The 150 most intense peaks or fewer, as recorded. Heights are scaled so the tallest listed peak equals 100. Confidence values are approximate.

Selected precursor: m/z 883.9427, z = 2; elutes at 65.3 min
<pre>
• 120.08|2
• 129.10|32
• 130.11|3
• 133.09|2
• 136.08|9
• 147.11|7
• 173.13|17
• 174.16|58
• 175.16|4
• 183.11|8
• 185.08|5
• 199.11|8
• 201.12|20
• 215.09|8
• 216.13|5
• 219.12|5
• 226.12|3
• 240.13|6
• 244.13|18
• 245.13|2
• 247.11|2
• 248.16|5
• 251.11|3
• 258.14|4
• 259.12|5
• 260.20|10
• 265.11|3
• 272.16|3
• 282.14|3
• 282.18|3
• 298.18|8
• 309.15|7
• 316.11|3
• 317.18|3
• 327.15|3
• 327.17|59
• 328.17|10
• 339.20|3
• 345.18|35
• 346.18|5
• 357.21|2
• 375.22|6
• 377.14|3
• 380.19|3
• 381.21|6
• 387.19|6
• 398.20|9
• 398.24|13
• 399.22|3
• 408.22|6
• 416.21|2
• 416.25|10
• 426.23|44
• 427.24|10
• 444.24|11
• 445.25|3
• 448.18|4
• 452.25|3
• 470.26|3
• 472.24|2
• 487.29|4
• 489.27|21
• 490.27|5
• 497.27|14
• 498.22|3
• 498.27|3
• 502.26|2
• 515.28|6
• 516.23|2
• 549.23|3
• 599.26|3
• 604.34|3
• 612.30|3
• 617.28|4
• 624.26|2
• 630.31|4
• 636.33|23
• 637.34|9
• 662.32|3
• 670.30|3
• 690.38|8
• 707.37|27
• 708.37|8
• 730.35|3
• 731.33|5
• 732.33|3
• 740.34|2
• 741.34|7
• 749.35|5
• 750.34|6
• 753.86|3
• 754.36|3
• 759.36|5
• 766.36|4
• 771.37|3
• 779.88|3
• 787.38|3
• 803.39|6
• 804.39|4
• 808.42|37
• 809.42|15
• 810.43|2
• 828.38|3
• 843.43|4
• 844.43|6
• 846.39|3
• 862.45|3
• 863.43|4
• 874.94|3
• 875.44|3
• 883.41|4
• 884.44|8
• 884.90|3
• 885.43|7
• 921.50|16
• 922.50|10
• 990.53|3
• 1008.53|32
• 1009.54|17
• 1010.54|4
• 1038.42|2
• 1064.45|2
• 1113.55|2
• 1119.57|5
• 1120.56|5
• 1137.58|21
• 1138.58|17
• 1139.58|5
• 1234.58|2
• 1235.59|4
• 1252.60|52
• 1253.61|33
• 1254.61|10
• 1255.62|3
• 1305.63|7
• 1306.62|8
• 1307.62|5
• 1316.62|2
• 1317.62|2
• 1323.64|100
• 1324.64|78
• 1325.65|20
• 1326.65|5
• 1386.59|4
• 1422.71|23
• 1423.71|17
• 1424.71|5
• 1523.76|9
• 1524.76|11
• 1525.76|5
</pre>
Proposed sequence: SGVTVADESLTAFNDLK (prob. 99%)
Molecular formula: C76H123N19O29; Theoretical neutral mass: 1765.8734 Da; Precursor error: -1.4 ppm; Cleavages seen: 14 of 16; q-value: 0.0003; Protein: Cofilin (COF1, A0A1D8PMW6); Protein positions: 4-20; Protein's organism: Candida albicans; Neutral mass: 1765.871 Da; Residues whose order the peaks leave open: S1-V3
Assignments: 120.08 F immonium | 129.10 y1-H2O | 130.11 y1-H2O isotope | 147.11 y1 | 173.13 internal-VT-CO | 183.11 internal-VT-H2O | 201.12 internal-VT | 216.13 a3 | 226.12 b3-H2O | 240.13 internal-GVT-H2O | 244.13 b3 | 245.13 b3 isotope | 258.14 internal-GVT | 260.20 y2 | 272.16 internal-TVA | 316.11 internal-ADE | 317.18 a4 | 327.17 b4-H2O | 328.17 b4-H2O isotope | 345.18 b4 | 346.18 b4 isotope | 357.21 y3-H2O | 375.22 y3 | 377.14 internal-FND | 387.19 internal-TVAD | 416.25 a5 | 426.23 b5-H2O | 427.24 b5-H2O isotope | 444.24 b5 | 445.25 b5 isotope | 448.18 internal-AFND | 452.25 y8-H2O 2+ | 472.24 y4-NH3 | 487.29 a6 | 489.27 y4 | 490.27 y4 isotope | 497.27 b6-H2O | 498.27 b6-H2O isotope | 515.28 b6 | 612.30 b7-H2O | 630.31 b7 | 636.33 y5 | 637.34 y5 isotope | 662.32 y12 2+ | 707.37 y6 | 708.37 y6 isotope | 741.34 b8-H2O | 759.36 b8 | 803.39 y15-NH3 2+ | 808.42 y7 | 809.42 y7 isotope | 810.43 y7 2nd isotope | 828.38 b9-H2O | 846.39 b9 | 874.94 parent-H2O 2+ | 875.44 parent-H2O 2+ isotope | 921.50 y8 | 922.50 y8 isotope | 990.53 y9-H2O | 1008.53 y9 | 1009.54 y9 isotope | 1010.54 y9 2nd isotope | 1113.55 b12-H2O | 1119.57 y10-H2O | 1120.56 y10-H2O isotope | 1137.58 y10 | 1138.58 y10 isotope | 1139.58 y10 2nd isotope | 1234.58 y11-H2O | 1235.59 y11-H2O isotope | 1252.60 y11 | 1253.61 y11 isotope | 1254.61 y11 2nd isotope | 1255.62 y11 3rd isotope | 1305.63 y12-H2O | 1306.62 y12-NH3 | 1307.62 y12-NH3 isotope | 1323.64 y12 | 1324.64 y12 isotope | 1325.65 y12 2nd isotope | 1326.65 y12 3rd isotope | 1422.71 y13 | 1423.71 y13 isotope | 1424.71 y13 2nd isotope | 1523.76 y14 | 1524.76 y14 isotope | 1525.76 y14 2nd isotope

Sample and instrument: The sample was sourced from Candida albicans. Experimental condition: strain: SC5314; material: biofilm-derived extracellular vesicles; medium: RPMI 1640 with HEPES; time: 48 h biofilm growth. Proteolytic enzyme: trypsin. Data were collected on Q Exactive HF.